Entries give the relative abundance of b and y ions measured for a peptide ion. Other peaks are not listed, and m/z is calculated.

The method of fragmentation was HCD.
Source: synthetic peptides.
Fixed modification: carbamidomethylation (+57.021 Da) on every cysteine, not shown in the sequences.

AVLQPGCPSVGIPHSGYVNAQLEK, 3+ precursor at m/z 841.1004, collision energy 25
147.1128: 24 <y1>, 171.1128: 235 <b2>
276.1554: 11 <y2>, 284.1969: 258 <b3>
389.2395: 12 <y3>, 412.2554: 168 <b4>
509.3082: 9 <b5>, 517.2980: 13 <y4>
671.8411: 92 <y12 2+>, 702.3781: 19 <y6>
726.3604: 29 <b7>, 756.8939: 43 <y14 2+>
779.3958: 40 <b16 2+>, 806.4281: 11 <y15 2+>
849.9441: 10 <y16 2+>, 898.4705: 221 <y17 2+>
978.4858: 36 <y18 2+>, 1006.9966: 47 <y19 2+>
1021.5313: 17 <y9>, 1055.5229: 1000 <y20 2+>
1108.5634: 35 <y10>, 1119.5522: 31 <y21 2+>
1176.0942: 25 <y22 2+>, 1342.6750: 130 <y12>
1512.7805: 23 <y14>

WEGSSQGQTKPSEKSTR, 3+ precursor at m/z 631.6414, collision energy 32
175.1190: 21 <y1>, 316.1292: 141 <b2>
363.1987: 15 <y3>, 373.1506: 18 <b3>
402.7141: 71 <y7 2+>, 466.7616: 36 <y8 2+>
491.2936: 41 <y4>, 517.2855: 30 <y9 2+>
609.8255: 128 <y11 2+>, 673.8548: 42 <y12 2+>
707.3682: 17 <y6>, 717.3708: 116 <y13 2+>
760.8868: 97 <y14 2+>, 789.3975: 1000 <y15 2+>
804.4210: 235 <y7>, 853.9188: 373 <y16 2+>
859.9026: 19 <b16 2+>, 932.5160: 20 <y8>
1218.6437: 22 <y11>

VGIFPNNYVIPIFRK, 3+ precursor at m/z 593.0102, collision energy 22
157.0972: 42 <b2>, 270.1812: 171 <b3>
330.7132: 125 <y5 2+>, 387.2552: 28 <y6 2+>
417.2496: 94 <b4>, 450.2823: 4 <y3>
514.3024: 3 <b5>, 518.3211: 3 <y8 2+>
563.3664: 3 <y4>, 632.3641: 19 <y10 2+>
660.4191: 274 <y5>, 680.8904: 1000 <y11 2+>
742.3882: 20 <b7>, 754.4246: 766 <y12 2+>
773.5032: 59 <y6>, 810.9667: 119 <y13 2+>
839.4774: 369 <y14 2+>, 872.5717: 25 <y7>
905.4516: 38 <b8>, 1004.5200: 100 <b9>
1117.6040: 31 <b10>

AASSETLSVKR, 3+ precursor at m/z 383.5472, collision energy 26
143.0815: 232 <b2>, 175.1190: 98 <y1>
230.1135: 28 <b3>, 303.2139: 44 <y2>
352.2267: 80 <y6 2+>, 402.2823: 47 <y3>
416.7480: 119 <y7 2+>, 460.2640: 275 <y8 2+>
489.3144: 247 <y4>, 503.7800: 1000 <y9 2+>
539.2986: 241 <y10 2+>, 602.3984: 126 <y5>
703.4461: 187 <y6>, 832.4887: 70 <y7>
919.5208: 29 <y8>

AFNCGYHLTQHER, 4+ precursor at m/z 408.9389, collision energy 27
175.1190: 759 <y1>, 219.1128: 175 <b2>
304.1616: 109 <y2>, 335.6670: 143 <y5 2+>
434.1999: 511 <y10 3+>, 460.7385: 450 <y7 2+>
472.2142: 391 <y11 3+>, 521.2370: 112 <y12 3+>
542.2701: 240 <y8 2+>, 569.2791: 248 <y4>
570.7809: 1000 <y9 2+>, 650.7962: 759 <y10 2+>
670.3267: 461 <y5>, 707.8177: 316 <y11 2+>
783.4108: 251 <y6>